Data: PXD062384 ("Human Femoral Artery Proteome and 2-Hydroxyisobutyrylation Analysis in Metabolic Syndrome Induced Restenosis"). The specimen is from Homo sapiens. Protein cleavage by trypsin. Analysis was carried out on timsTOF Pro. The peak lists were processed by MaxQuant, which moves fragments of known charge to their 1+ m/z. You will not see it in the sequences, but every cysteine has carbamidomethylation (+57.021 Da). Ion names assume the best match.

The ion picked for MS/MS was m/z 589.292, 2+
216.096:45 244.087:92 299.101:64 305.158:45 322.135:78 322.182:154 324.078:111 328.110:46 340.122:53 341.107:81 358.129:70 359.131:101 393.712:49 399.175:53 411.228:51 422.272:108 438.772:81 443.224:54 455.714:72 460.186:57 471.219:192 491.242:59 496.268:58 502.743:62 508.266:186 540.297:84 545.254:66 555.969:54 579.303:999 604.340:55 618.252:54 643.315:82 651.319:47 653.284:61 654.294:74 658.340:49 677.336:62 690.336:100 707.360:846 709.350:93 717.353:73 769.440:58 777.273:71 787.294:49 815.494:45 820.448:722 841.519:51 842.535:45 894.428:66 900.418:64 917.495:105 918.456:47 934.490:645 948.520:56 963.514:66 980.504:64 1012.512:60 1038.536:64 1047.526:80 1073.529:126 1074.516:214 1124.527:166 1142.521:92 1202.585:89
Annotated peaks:
322.18 → y2
508.27 → y3
579.30 → y4
707.36 → y5
820.45 → y6
934.49 → y7
358.13 → b3
471.22 → b4
305.16 → y2-NH3
491.24 → y3-NH3
690.34 → y5-NH3
340.12 → b3-H2O
341.11 → b3-NH3
653.28 → b6-NH3
216.10 → a2
443.22 → a4
What it could be:
* NENLQAWFR 99%
Modified residues: none; Calculated mass: 1176.5676 Da; Explained intensity: 55%; Backbone bonds with an ion: 6 of 8; From protein: WASH complex subunit 5 (WASHC5, Q12768); Protein positions: 469-477; Measured neutral mass: 1176.569 Da; Residues the ladder does not order: N1-E2, F8-R9